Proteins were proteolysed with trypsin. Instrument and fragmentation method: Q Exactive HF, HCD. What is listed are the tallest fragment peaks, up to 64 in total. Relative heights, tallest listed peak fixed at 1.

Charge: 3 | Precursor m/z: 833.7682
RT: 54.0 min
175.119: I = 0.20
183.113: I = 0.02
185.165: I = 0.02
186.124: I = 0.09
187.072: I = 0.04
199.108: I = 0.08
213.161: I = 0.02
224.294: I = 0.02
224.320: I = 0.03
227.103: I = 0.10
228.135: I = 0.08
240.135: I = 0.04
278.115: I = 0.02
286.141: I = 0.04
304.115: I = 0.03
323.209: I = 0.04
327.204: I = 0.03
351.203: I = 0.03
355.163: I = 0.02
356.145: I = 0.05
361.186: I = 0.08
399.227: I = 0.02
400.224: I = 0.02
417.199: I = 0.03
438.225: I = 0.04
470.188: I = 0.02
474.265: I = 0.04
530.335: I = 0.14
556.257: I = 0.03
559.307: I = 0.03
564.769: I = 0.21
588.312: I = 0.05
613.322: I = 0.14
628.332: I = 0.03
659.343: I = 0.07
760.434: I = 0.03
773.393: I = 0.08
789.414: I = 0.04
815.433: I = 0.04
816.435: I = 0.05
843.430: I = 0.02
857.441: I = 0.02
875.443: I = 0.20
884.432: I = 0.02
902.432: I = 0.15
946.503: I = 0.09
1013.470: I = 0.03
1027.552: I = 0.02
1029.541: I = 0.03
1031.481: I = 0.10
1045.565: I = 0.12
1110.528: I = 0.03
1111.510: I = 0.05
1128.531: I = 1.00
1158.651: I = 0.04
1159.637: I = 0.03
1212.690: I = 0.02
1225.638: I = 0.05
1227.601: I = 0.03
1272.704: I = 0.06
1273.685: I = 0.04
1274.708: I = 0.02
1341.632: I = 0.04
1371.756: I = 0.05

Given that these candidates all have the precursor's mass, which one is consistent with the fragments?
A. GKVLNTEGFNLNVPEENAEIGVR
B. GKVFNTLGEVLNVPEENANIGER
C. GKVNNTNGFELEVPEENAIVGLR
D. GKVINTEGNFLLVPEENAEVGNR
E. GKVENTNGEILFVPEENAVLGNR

GKVFNTLGEVLNVPEENANIGER (B). Compare the matched b and y ions: 4 for A, 19 for B, 2 for C, 3 for D and 2 for E.

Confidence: high
Interpreted peaks: 175.119 -> y1, 185.165 -> internal VL-CO, 186.124 -> b2, 187.072 -> internal GE, 199.108 -> internal PE-CO, 213.161 -> internal VL, 227.103 -> internal PE, 228.135 -> internal LN, 286.141 -> y5-NH3++, 327.204 -> internal VLN, 356.145 -> internal PEE, 361.186 -> y3, 399.227 -> internal LGEV, 400.224 -> b8-H2O++, 470.188 -> internal PEEN, 474.265 -> y4, 556.257 -> y10-NH3++, 564.769 -> y10++, 588.312 -> y5, 628.332 -> b12-NH3++, 659.343 -> y6, 760.434 -> b7, 773.393 -> y7, 884.432 -> y8-H2O, 902.432 -> y8, 946.503 -> b9, 1013.470 -> y9-H2O, 1027.552 -> b10-H2O, 1031.481 -> y9, 1045.565 -> b10, 1110.528 -> y10-H2O, 1111.510 -> y10-NH3, 1128.531 -> y10, 1158.651 -> b11, 1227.601 -> y11, 1272.704 -> b12, 1341.632 -> y12, 1371.756 -> b13